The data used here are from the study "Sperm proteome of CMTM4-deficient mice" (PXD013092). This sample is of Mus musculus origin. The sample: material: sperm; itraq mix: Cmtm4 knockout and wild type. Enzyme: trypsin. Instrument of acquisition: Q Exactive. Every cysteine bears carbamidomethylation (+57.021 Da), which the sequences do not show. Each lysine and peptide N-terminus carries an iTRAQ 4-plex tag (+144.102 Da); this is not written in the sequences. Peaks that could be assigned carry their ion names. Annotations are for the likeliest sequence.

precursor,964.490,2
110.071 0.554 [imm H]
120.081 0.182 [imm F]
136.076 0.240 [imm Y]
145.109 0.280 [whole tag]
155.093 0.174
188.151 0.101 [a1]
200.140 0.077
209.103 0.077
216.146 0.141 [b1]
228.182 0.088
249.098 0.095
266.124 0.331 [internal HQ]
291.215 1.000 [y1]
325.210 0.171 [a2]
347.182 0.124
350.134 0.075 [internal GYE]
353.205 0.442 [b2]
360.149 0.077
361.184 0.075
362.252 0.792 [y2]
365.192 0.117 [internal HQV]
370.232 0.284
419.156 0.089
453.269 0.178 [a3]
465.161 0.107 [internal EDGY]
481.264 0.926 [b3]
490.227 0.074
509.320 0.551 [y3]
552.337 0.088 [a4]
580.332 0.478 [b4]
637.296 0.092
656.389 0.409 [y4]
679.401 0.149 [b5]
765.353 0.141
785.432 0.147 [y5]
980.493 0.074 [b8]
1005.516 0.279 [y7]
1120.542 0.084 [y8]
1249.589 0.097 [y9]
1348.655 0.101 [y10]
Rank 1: AHQVVEDGYEFFAK
How sure: very strong
Runners-up: none in contention
Modified residues: only the fixed ones | Elemental formula: C84[13C]6H130N20[15N]2O25 | Monoisotopic mass: 1926.9719 Da | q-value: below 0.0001 | Measured neutral mass: 1926.965 Da | Residues whose order the peaks leave open: none